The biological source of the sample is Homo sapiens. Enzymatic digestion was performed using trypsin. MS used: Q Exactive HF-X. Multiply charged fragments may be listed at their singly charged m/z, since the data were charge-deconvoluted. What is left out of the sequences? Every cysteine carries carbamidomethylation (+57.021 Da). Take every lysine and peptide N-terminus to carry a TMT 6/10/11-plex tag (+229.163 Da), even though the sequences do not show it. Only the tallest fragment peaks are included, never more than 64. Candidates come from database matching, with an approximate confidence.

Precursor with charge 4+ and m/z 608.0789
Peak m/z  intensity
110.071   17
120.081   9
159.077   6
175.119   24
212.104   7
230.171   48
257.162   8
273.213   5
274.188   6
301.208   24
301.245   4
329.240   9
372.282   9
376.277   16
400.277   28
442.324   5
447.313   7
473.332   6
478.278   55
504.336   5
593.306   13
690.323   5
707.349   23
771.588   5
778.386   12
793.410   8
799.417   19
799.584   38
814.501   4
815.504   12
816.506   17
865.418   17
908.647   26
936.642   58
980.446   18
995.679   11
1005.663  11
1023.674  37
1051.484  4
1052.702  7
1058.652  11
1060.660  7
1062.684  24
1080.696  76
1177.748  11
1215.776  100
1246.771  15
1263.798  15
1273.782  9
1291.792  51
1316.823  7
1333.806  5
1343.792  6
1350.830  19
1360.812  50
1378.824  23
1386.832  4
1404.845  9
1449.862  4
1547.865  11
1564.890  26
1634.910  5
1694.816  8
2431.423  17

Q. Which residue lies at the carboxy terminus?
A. R, arginine.

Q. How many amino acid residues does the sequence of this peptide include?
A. 19 residues.

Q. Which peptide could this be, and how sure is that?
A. VLKHSGPNSADSANDGFVR 0.99

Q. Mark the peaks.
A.
- 175.12: y1
- 274.19: y2
- 478.28: y4
- 593.31: y5
- 707.35: y6
- 778.39: y7
- 865.42: y8
- 980.45: y9
- 1051.48: y10
- 329.24: b1
- 442.32: b2
- 799.58: b3
- 936.64: b4
- 1023.67: b5
- 1080.70: b6
- 1177.75: b7
- 1291.79: b8
- 1378.82: b9
- 1449.86: b10
- 1564.89: b11
- 257.16: y2-17
- 690.32: y6-17
- 1005.66: b5-18
- 1062.68: b6-18
- 1273.78: b8-18
- 1360.81: b9-18
- 1547.87: b11-17
- 301.25: a1
- 771.59: a3
- 908.65: a4
- 995.68: a5
- 1052.70: a6
- 1263.80: a8
- 1350.83: a9
- 159.08: internal-SA
- 212.10: internal-PN
- 110.07: H immonium
- 120.08: F immonium
- 230.17: tag ion

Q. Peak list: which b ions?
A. b1, b2, b3, b4, b5, b6, b7, b8, b9, b10 and b11.

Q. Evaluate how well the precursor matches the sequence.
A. The error is 0.0 ppm, given a calculated m/z of 608.0789.